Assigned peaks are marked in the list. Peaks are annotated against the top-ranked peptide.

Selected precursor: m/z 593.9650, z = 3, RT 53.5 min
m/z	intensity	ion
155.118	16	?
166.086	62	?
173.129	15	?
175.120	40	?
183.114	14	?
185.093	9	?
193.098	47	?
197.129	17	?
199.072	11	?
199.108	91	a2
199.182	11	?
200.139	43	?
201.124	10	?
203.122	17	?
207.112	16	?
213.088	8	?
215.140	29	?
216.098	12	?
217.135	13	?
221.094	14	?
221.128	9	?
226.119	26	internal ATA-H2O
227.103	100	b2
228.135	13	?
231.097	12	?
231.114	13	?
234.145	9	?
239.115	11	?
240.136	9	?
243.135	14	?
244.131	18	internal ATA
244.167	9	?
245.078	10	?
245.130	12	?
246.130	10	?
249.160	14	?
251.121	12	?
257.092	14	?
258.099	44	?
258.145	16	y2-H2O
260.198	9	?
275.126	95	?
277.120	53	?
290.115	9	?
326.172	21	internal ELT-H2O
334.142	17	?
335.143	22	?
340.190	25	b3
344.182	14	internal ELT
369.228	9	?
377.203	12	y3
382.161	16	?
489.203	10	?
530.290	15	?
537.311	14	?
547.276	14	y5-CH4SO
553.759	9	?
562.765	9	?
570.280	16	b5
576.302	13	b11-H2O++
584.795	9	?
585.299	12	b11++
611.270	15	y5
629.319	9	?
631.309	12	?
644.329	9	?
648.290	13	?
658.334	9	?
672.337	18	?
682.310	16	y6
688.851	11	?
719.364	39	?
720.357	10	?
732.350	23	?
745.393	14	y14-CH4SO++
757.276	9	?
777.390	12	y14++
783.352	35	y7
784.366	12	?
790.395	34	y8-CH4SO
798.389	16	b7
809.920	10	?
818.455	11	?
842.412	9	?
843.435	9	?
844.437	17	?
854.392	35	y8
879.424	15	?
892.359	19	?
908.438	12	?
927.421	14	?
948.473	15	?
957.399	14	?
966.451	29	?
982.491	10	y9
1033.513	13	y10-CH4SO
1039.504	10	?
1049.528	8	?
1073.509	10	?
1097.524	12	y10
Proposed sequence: PELTELDKATASM[+15.9949]TEK
Match probability: 90%
Mods: oxidation on M13
Chemical formula: C74H126N18O30S
Calculated monoisotopic mass: 1778.8608 Da
Mass error: +6.9 ppm
Explained intensity: 31%
Bond coverage: 10 of 15
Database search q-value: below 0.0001
From protein: Nascent polypeptide associated complex protein alpha subunit (732899, Q1HQ81)
Protein positions: 2-17
Neutral mass: 1778.873 Da
Order taken from the database: P1-E2, T4-E5, S12-M13, T14-K16

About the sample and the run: Biological source: Bombyx mori. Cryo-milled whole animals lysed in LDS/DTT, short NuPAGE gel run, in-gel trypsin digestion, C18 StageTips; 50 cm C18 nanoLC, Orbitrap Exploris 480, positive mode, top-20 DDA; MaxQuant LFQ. Sample conditions: material: whole animal; time: pupa, day 3 post-pupation; stage: pupa. Enzyme: trypsin. Instrument: Orbitrap Exploris 480 (fragmentation by HCD).